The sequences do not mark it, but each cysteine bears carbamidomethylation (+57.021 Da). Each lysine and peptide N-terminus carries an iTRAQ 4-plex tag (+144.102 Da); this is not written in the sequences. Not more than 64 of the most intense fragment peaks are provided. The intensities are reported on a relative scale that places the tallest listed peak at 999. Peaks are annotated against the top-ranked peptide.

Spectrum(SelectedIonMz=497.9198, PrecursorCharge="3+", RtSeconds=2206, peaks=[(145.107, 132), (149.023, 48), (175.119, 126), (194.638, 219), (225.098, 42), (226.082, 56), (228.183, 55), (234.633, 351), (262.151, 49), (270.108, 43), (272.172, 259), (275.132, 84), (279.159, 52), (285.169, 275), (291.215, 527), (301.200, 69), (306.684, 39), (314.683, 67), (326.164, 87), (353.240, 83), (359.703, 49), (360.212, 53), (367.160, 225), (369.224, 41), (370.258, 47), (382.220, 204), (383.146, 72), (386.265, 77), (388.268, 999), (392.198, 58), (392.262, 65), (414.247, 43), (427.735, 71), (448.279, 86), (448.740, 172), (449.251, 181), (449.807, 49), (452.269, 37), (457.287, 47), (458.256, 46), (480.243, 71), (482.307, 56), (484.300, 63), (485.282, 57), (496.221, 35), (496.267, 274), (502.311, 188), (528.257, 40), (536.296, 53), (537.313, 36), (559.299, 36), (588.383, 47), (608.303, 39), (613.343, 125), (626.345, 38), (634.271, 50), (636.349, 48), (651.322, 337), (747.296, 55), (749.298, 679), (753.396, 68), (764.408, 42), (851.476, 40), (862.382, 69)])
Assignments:
mz,ion
194.638,y2^2
270.108,int PGD
285.169,b2-H3PO4
291.215,y1
367.160,int PPGD
370.258,y2-H2O
382.220,b3-H3PO4
383.146,b2
388.268,y2
449.251,y7-H2O^2
458.256,y7^2
480.243,int PPGDL
484.300,y3-H2O
485.282,y3-NH3
502.311,y3
536.296,b5-H3PO4
608.303,int PPGDLQ
613.343,y4-NH3
634.271,b5
651.322,b6-H3PO4
749.298,b6
764.408,b7-H3PO4
862.382,b7
Top candidate: AS[Phospho]PPGDLQNPK
Match probability: 99%
Runners-up: n/a
PTMs: phosphorylation on S2; Monoisotopic mass: 1490.7374 Da; Precursor mass error: +0.1 ppm; Bond coverage: 8 of 10; Protein: DNA fragmentation factor subunit alpha (DFFA, O00273); Observed mass: 1490.738 Da

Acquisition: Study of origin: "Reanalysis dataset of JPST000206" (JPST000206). Species sampled: Homo sapiens. Proteolytic enzyme: trypsin. Acquisition was done on LTQ Orbitrap Velos.